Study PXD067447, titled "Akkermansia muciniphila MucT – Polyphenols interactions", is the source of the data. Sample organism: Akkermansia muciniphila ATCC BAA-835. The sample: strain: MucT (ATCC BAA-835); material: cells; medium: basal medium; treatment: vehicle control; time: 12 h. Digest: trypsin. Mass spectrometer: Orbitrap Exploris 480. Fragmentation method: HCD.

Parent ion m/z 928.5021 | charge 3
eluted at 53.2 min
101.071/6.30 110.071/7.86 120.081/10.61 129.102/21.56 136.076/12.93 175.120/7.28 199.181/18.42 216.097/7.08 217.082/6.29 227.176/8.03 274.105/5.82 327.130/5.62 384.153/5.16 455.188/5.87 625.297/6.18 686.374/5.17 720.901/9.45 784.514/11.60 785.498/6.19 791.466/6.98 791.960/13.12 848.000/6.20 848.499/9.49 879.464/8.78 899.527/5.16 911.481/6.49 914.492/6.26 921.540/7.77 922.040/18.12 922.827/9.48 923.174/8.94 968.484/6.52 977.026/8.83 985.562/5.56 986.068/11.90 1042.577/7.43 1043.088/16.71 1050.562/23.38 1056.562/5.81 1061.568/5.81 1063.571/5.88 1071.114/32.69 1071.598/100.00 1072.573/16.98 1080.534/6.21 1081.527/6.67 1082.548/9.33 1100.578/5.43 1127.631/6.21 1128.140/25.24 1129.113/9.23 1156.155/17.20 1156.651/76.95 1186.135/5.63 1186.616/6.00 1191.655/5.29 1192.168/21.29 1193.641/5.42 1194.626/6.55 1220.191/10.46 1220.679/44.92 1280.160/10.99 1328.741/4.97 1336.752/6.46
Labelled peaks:
  175.120 y1+
  784.514 y7+
  899.527 y8+
  1127.631 y10+
  791.466 y14++
  848.000 y15++
  921.540 y16++
  985.562 y17++
  1042.577 y18++
  1071.114 y19++
  1156.155 y21++
  1191.655 y22++
  1220.191 y23++
  216.097 b3+
  327.130 b4-H2O+
  384.153 b5-H2O+
  455.188 b6-H2O+
  625.297 b8-H2O+
  101.071 a2+
  922.827 precursor-NH3+++
  274.105 internal SEG
  120.081 imm(F)
  848.499 y15++ isotope
  986.068 y17++ isotope
Sequences that fit:
1) GASEGAGLGNQFLANIREVDAIVQVVR (confidence 99%)
Formula: C120H199N37O39 | Calculated mass: 2782.4726 Da | Mass error: +4.3 ppm | Share of listed intensity explained: 26% | Backbone bonds with an ion: 14 of 26 | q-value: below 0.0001 | From protein: Ribosome-binding ATPase YchF (ychF, B2UNH1) | Protein positions: 79-105 | Species: Akkermansia muciniphila | Measured neutral mass: 2782.484 Da